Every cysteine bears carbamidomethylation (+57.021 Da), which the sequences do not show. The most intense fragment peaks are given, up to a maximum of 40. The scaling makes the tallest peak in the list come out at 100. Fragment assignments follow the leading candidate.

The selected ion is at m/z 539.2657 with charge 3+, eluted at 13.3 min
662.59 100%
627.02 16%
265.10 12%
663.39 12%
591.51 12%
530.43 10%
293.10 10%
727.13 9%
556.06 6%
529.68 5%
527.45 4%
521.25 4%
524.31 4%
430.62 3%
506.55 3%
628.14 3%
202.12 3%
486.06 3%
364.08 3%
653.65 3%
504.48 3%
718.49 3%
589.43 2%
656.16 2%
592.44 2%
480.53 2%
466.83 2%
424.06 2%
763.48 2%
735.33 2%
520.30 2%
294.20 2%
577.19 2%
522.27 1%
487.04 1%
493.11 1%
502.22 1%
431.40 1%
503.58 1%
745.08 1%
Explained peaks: 656.16 -> y6, 556.06 -> y10^2, 591.51 -> y11^2 +A, 627.02 -> y12^2 +A, 662.59 -> y13^2 +A, 727.13 -> y14^2 +E, 293.10 -> b2 +YE, 364.08 -> b3 +A, 265.10 -> a2
Sequence: YEAAAANRIGEAHDK (secure)
Mods: none
Formula: C68H106N22O24
Monoisotopic mass: 1614.7750 Da
Precursor error: +0.1 ppm
Explained intensity: 65%
From protein: Diaminopimelate decarboxylase (lysA, P23630)
Taxon: Bacillus subtilis
Precursor neutral mass: 1614.775 Da

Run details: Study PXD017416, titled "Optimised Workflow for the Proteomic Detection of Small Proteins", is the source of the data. The origin of the sample is Bacillus subtilis subsp. subtilis str. 168. Recorded for this sample: strain: 168 trp+; material: cells (intracellular proteins); extract: Lys-C digest; method: LTQ Orbitrap Elite, CID. The method of fragmentation was CID. Fragments were measured at unit resolution, so match them within 0.5 m/z.